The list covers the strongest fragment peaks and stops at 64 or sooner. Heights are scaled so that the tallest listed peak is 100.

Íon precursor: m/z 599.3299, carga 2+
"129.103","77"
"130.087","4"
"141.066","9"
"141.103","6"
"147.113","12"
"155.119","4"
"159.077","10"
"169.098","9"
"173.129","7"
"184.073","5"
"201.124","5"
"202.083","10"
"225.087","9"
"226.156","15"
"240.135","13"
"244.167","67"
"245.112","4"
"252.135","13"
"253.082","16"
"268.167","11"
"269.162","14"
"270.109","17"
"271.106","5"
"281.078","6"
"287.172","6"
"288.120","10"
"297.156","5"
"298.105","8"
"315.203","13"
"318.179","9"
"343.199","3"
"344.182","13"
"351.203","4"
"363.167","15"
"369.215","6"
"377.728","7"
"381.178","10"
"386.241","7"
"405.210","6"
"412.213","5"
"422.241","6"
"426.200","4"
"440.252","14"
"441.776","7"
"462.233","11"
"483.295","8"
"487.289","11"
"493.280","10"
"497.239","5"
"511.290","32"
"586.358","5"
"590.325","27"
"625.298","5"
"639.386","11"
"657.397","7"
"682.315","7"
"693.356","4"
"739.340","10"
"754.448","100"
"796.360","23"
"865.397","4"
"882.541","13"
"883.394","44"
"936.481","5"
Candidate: [Carbamidomethyl]-EEKPAVTAAPK (prob. 0.50); or EE[Carbamidomethyl]KPAVTAAPK (prob. 0.15); or E[Carbamidomethyl]EKPAVTAAPK (prob. 0.10)
Localization is not certain.
Identified fragments for the leading candidate: 754.448 -> y8, 129.103 -> y1-H2O, 244.167 -> y2, 511.290 -> int PAVTAA, 590.325 -> precursor-H2O++, 226.156 -> y2-H2O, 440.252 -> int PAVTA, 882.541 -> y9, 240.135 -> int AAP, 315.203 -> y3, 147.113 -> y1, 268.167 -> int PAV, 487.289 -> y5, 639.386 -> y7-H2O, 288.120 -> a2, 159.077 -> a1, 298.105 -> b2-H2O, 377.728 -> y8++, 657.397 -> y7, 386.241 -> y4, 441.776 -> y9++, 369.215 -> y4-NH3, 936.481 -> b9-H2O, 586.358 -> y6, 693.356 -> b6-H2O, 426.200 -> b3-H2O, 130.087 -> y1-NH3, 343.199 -> int AVTA

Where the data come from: Species sampled: Homo sapiens. Sample conditions: material: lens fiber cells; extract: urea-insoluble fraction; lens region: outer nucleus. The digestion used trypsin. Precursors were fragmented using HCD; instrument: Q Exactive.